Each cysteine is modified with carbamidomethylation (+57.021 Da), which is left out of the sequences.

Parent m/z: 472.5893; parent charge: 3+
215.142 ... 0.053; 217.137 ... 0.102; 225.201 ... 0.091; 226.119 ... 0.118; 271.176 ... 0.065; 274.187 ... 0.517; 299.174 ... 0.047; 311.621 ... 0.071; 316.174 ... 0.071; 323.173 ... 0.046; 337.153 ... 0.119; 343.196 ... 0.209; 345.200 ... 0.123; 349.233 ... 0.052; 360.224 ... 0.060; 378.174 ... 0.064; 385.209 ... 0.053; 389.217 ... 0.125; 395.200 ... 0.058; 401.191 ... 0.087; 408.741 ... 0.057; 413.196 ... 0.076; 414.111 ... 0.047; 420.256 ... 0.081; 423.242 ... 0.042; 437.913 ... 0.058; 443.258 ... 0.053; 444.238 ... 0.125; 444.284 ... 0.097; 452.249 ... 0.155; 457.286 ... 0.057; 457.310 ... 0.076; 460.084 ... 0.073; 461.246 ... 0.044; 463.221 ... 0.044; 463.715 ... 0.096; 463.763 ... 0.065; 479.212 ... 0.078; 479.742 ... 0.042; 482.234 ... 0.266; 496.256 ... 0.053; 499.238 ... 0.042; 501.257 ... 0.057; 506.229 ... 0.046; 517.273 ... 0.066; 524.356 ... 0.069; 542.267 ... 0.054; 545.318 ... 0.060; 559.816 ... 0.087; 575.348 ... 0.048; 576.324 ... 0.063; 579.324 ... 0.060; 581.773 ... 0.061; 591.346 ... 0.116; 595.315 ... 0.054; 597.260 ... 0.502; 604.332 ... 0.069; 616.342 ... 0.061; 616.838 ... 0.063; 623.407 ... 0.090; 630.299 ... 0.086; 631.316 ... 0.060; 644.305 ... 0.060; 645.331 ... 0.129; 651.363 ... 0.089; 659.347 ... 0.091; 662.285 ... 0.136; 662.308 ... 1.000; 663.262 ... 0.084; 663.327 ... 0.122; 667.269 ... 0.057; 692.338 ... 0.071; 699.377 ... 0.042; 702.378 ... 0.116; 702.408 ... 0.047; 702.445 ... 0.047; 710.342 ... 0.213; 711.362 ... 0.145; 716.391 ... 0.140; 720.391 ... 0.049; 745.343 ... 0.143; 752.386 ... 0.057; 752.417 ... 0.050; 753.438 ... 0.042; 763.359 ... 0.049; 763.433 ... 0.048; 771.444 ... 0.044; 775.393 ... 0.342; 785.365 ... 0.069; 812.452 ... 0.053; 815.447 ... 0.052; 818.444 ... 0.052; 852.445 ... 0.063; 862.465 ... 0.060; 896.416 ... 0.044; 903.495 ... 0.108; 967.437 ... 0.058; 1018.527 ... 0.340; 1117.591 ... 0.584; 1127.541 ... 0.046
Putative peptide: NAIVDKISDADVR - 0.99
Modifications: none
Explained intensity: 33%
Organism: Brucella abortus
Measured neutral mass: 1414.746 Da
Ions assigned: [(274.187, "y2"), (389.217, "y3"), (662.308, "y6"), (775.393, "y7"), (903.495, "y8"), (452.249, "y8²⁺"), (1018.527, "y9"), (1117.591, "y10"), (651.363, "y12²⁺"), (299.174, "b3"), (644.305, "y6-H2O"), (501.257, "y9-NH3²⁺"), (271.176, "a3")]

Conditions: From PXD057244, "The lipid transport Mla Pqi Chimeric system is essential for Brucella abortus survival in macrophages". The sample analysed here came from Brucella abortus. Cells lysed with DDM buffer and sonicated; avidin blocking; MpcA-StrepTag affinity purification on MagStrep XT beads; FASP tryptic digestion; LC-MS/MS on a timsTOF Pro. Sample details: material: cell lysate; extract: Strep-tag affinity pull-down of MpcA (MagStrep XT beads). Protein digestion was performed with trypsin. Acquired on timsTOF Pro.